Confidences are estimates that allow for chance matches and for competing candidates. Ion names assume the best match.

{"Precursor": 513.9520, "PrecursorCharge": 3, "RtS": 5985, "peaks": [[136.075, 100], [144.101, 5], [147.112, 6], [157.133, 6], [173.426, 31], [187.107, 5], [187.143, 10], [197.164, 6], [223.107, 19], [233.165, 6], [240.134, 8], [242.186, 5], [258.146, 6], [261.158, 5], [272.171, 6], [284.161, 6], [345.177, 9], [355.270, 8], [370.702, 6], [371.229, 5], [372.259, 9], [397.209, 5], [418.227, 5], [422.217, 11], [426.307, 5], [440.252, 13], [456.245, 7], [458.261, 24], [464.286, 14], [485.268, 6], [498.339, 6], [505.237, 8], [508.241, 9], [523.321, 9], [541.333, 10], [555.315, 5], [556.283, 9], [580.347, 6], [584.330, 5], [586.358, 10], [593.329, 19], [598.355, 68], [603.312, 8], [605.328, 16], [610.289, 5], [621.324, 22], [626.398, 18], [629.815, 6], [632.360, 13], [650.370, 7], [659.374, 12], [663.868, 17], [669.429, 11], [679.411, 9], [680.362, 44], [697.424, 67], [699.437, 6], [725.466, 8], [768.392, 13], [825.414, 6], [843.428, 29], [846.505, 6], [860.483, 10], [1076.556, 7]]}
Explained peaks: 136.08 = imm(Y), 223.11 = y2, 233.17 = internal LF-CO, 240.13 = internal EK-H2O, 242.19 = b2, 258.15 = internal EK, 261.16 = internal LF, 345.18 = internal SEK, 355.27 = b3, 371.23 = internal EKL, 422.22 = y7^2, 426.31 = b4, 458.26 = internal SEKL, 464.29 = y4, 508.24 = internal YSEK, 523.32 = b5-H2O, 541.33 = b5, 580.35 = b6-H2O, 593.33 = y5, 598.36 = b6, 650.37 = b12-H2O^2, 659.37 = b12^2, 669.43 = a7, 679.41 = b7-H2O, 680.36 = y6, 697.42 = b7, 825.41 = y7-H2O, 843.43 = y7, 860.48 = b8, 1076.56 = b10
Peptide candidates:
1. KLIADGVYSEKLFG | firm
PTMs: none
Error: -0.2 ppm
Protein: Nucleotidyl transferase domain-containing protein (CLOSTASPAR_00169, C0CT71)
Residues: 294-307

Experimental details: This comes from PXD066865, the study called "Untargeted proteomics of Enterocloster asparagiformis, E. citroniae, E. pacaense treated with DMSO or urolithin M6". Sample conditions: material: cell lysate; treatment: vehicle (DMSO); time: 4 h. Digestion enzyme: trypsin. Instrument: Orbitrap Fusion.